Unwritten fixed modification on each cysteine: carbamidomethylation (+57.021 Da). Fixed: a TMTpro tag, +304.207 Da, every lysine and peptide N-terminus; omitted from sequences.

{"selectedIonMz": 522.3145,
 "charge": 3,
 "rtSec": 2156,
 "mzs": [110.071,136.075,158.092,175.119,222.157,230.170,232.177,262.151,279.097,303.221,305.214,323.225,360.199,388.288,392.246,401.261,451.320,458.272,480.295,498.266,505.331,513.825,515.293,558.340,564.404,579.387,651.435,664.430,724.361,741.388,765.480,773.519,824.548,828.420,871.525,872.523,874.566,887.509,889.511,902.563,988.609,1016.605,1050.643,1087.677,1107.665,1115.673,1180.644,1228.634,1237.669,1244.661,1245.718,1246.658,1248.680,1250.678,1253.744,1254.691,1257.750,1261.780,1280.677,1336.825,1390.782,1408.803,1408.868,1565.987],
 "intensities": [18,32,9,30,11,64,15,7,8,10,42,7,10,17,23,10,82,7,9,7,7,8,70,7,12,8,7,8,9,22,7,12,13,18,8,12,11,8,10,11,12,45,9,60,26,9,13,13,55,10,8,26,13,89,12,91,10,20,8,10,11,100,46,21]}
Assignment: KSPEGPVSR - very strong
Elemental formula: C56[13C]14H119N15[15N]4O20 | Precursor error: -0.8 ppm | Source protein: Ubiquitin carboxyl-terminal hydrolase 36 (Usp36, B1AQJ2) | Measured neutral mass: 1563.922 Da | Residues whose order the peaks leave open: P3-E4, P6-V7
Fragment assignments: 515.293 (y5) | 305.214 (whole tag) | 175.119 (y1) | 1107.665 (b5) | 741.388 (y7) | 828.420 (y8) | 824.548 (b2) | 724.361 (y7-NH3) | 1050.643 (b4) | 158.092 (y1-NH3) | 498.266 (y5-NH3) | 262.151 (y2) | 458.272 (y4)

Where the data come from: Species sampled: Mus musculus. Recorded for this sample: material: chondrocytes; extract: total protein (unenriched); fraction: 08. Cleaved with trypsin. Spectra were acquired on Orbitrap Fusion Lumos.